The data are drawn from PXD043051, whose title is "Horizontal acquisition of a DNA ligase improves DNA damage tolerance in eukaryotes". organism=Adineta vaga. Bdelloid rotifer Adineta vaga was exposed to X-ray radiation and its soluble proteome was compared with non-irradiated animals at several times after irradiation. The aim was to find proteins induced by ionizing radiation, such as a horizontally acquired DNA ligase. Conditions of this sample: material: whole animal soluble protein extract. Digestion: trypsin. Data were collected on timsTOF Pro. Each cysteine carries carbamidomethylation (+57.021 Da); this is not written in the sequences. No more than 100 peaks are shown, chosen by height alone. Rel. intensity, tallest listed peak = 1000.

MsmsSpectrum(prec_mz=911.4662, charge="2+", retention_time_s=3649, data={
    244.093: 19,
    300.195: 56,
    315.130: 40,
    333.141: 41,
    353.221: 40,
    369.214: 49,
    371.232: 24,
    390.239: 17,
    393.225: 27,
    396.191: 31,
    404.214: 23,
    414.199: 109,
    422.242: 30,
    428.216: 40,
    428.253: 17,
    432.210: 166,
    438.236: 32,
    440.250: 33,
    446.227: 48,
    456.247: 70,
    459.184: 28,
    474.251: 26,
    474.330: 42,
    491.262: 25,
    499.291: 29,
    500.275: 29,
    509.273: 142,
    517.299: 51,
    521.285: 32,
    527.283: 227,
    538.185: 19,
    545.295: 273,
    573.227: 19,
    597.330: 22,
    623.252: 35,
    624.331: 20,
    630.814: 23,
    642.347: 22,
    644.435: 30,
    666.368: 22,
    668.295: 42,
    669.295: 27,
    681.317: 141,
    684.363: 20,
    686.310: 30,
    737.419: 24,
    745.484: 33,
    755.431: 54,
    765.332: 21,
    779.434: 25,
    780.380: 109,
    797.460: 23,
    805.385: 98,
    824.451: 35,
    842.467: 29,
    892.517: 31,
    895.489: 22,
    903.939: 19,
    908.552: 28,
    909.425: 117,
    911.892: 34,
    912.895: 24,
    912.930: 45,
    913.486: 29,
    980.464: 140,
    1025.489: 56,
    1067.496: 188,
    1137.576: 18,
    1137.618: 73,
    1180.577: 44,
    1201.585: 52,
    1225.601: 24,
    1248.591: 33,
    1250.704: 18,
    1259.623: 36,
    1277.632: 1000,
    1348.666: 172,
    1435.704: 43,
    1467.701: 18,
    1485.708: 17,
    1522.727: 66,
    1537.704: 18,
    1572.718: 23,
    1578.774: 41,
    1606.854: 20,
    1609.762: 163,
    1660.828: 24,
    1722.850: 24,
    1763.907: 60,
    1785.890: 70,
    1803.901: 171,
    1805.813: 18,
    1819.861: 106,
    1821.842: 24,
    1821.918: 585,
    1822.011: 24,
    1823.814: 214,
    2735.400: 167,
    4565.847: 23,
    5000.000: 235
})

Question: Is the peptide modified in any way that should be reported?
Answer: No modifications to list.

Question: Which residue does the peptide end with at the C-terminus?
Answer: The residue is arginine (R).

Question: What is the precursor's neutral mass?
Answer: Multiplying (m/z − 1.00728) by 2 gives a neutral mass of 1820.918 Da.

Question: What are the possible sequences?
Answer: VISSSAPLSAEVCQFAR
Est. probability: 99%
Next best: none in contention

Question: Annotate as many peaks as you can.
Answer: 300.195 b3; 333.141 SSSA internal; 369.214 b4-H2O; 393.225 y3; 456.247 b5-H2O; 474.251 b5; 517.299 a6; 521.285 y4; 527.283 b6-H2O; 545.295 b6; 624.331 b7-H2O; 630.814 y11-NH3²⁺; 642.347 b7; 681.317 y5; 737.419 b8-H2O; 755.431 b8; 780.380 y6; 805.385 y15²⁺; 824.451 b9-H2O; 842.467 b9; 895.489 b10-H2O; 909.425 y7; 980.464 y8; 1067.496 y9; 1180.577 y10; 1259.623 y11-H2O; 1277.632 y11; 1348.666 y12; 1435.704 y13; 1522.727 y14; 1609.762 y15; 1722.850 y16; 1821.918 parent
Looks chimeric with: LQINQSIIFCNSTQR [z=2] - 491.262 y4; 684.363 b6; 765.332 y6; 1025.489 y8; 1225.601 y10; 1467.701 y12